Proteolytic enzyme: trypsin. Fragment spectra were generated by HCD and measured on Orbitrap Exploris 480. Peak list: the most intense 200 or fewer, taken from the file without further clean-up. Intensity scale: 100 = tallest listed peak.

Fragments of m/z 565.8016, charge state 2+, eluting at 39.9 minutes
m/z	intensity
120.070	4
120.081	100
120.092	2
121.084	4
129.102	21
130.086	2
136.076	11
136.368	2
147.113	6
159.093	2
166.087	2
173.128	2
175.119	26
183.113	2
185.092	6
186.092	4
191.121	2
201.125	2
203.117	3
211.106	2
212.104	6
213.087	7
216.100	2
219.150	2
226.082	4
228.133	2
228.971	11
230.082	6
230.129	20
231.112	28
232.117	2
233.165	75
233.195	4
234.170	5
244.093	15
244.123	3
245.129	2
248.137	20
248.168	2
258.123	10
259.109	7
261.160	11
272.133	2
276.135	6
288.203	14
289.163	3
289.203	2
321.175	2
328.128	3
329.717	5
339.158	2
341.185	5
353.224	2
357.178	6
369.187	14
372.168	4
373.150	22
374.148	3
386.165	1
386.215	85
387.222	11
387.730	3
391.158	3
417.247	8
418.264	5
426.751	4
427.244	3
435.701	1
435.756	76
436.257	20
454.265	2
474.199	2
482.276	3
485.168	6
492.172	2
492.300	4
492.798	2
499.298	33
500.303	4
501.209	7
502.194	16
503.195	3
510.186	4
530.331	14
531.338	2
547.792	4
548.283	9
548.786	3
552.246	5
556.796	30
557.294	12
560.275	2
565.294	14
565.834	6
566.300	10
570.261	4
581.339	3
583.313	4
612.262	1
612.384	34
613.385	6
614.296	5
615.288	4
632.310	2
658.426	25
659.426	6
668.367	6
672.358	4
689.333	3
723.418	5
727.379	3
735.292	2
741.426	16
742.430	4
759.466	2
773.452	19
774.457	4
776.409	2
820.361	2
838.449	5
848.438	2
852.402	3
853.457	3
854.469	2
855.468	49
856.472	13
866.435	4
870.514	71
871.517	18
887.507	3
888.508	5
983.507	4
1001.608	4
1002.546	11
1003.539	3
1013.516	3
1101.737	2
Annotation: 175.119 = y(1) +R | 289.163 = y(2) +N | 386.215 = y(3) +P | 499.298 = y(4) +I | 612.384 = y(5) +L | 741.426 = y(6) +E | 855.468 = y(7) +N | 1002.546 = y(8) +F | 276.135 = b(2) +QF | 632.310 = b(5) +NEL | 272.133 = y(2)-NH3 | 369.187 = y(3)-NH3 | 482.276 = y(4)-NH3 | 723.418 = y(6)-H2O | 838.449 = y(7)-NH3 | 258.123 = b(2)-H2O | 259.109 = b(2)-NH3 | 372.168 = b(3)-H2O | 373.150 = b(3)-NH3 | 501.209 = b(4)-H2O | 502.194 = b(4)-NH3 | 614.296 = b(5)-H2O | 727.379 = b(6)-H2O | 248.137 = a(2) | 556.796 = parent-H2O 2+ | 212.104 = internal-PN | 216.100 = internal-NE-CO | 226.082 = internal-NE-H2O | 244.093 = internal-NE | 357.178 = internal-NEL | 120.081 = imm. F | 121.084 = imm. F 13C | 387.222 = y(3) 13C | 500.303 = y(4) 13C | 503.195 = b(4)-NH3 13C | 557.294 = parent-H2O 2+ 13C | 613.385 = y(5) 13C | 742.430 = y(6) 13C | 856.472 = y(7) 13C
Top hit: QFNELIPNR
Est. probability: 99%
Next best: none
Modified residues: none; Chemical formula: C50H79N15O15; Calculated monoisotopic mass: 1129.5880 Da; Precursor mass error: +0.6 ppm; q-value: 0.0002; Order not shown by the fragments: none
Apparently also in the isolation window: FLPDKIEIR, 2+, precursor 565.83. Ions: 261.160 = b(2) | 288.203 = y(2) | 417.247 = y(3) | 530.331 = y(4) | 658.426 = y(5) | 773.452 = y(6)